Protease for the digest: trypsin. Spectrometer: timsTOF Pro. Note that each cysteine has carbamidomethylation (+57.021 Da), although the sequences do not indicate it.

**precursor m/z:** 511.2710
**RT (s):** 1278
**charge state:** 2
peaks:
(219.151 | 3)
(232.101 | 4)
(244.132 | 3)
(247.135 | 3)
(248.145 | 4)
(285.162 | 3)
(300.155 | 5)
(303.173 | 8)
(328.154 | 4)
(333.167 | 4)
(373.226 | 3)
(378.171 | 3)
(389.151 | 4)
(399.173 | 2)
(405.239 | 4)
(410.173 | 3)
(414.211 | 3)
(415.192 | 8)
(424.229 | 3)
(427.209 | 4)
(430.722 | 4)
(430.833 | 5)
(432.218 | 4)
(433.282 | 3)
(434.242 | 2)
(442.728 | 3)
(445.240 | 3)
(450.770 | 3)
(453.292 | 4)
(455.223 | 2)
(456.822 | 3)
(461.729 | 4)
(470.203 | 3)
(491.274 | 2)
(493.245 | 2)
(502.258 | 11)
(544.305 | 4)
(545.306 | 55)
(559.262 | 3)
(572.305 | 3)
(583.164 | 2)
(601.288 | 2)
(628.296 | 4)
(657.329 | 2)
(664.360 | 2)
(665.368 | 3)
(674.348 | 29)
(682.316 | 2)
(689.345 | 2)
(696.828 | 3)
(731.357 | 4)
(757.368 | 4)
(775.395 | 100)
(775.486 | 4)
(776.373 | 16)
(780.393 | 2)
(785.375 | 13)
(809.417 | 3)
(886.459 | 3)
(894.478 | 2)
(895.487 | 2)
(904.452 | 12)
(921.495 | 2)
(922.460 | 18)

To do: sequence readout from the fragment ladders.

A neutral mass of 1020.527 Da follows from the precursor at m/z 511.2710 with charge 2+.

With water plus a proton (19.018) as the starting point, the y ladder from the C-terminus reads:
y2 303.173: +284.155 = a gap that may be Q + R (this step gives no order)
y3 432.218: +129.045 = E
y4 545.306: +113.088 = L/I
y5 674.348: +129.042 = E
y6 775.395: +101.047 = T
y7 922.460: +147.065 = F
Remaining mass between the last y ion and MH+: 99.07 = V

Reading, N- to C-terminus: VFTELE<gap 284.155> (unresolved stretches are given as masses). L stands for leucine or isoleucine, which have the same mass.

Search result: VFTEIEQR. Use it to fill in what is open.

QR accounts for the 284.155 gap (calc. 284.160).
Calculated mass 1020.524 Da; observed 1020.527 Da.

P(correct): 99%
Fragment annotation:
- a2, 219.151
- y2, 303.173
- y3-H2O, 414.211
- y3-NH3, 415.192
- y3, 432.218
- y7^2+, 461.729
- precursor-H2O^2+, 502.258
- y4, 545.306
- b5-H2O, 572.305
- y5-NH3, 657.329
- y5, 674.348
- y6, 775.395
- y7-H2O, 904.452
- y7, 922.460